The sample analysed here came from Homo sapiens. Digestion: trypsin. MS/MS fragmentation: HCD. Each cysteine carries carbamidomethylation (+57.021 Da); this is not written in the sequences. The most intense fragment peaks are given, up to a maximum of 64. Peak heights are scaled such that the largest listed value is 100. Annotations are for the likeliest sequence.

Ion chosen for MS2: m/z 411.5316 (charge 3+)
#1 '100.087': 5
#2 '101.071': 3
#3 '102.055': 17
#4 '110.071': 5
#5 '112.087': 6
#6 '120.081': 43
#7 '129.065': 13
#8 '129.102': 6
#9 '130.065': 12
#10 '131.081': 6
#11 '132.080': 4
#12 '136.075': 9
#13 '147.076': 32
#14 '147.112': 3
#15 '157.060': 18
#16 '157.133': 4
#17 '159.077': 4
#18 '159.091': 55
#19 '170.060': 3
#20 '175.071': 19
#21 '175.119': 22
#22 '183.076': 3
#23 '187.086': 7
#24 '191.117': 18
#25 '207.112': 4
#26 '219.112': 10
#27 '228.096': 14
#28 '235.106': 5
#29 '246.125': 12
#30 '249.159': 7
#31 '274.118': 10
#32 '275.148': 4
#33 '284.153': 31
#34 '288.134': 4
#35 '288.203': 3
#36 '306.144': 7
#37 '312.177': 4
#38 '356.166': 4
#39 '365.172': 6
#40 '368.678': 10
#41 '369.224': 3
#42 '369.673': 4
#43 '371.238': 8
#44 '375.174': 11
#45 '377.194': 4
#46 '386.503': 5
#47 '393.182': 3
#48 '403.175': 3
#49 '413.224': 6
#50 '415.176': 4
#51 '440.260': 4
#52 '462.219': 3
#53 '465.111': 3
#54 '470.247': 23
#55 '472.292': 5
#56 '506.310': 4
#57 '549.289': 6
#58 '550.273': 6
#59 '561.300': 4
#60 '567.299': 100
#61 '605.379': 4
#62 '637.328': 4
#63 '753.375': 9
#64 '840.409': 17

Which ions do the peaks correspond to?
ion	m/z
y1 +R	175.119
y2 +H	312.177
y3 +T	413.224
y4 +G	470.247
y5 +P	567.299
y5++	284.153
y6 +W	753.375
y6++	377.194
y7 +S	840.409
b2 +SS	175.071
y5-H2O	549.289
y5-NH3	550.273
y5-H2O++	275.148
y6-NH3++	368.678
b2-H2O	157.060
b3-H2O	228.096
a2	147.076
internal SA-CO	131.081
internal SA	159.077
internal AF-CO	191.117
internal FS-CO	207.112
internal AF	219.112
internal FS	235.106
internal SW-CO	246.125
internal SW	274.118
internal SAF-H2O	288.134
internal SAF	306.144
imm. H	110.071
imm. R-NH3	112.087
imm. F	120.081
imm. W	159.091

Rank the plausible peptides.
1. SSAFSWPGTHR | 0.99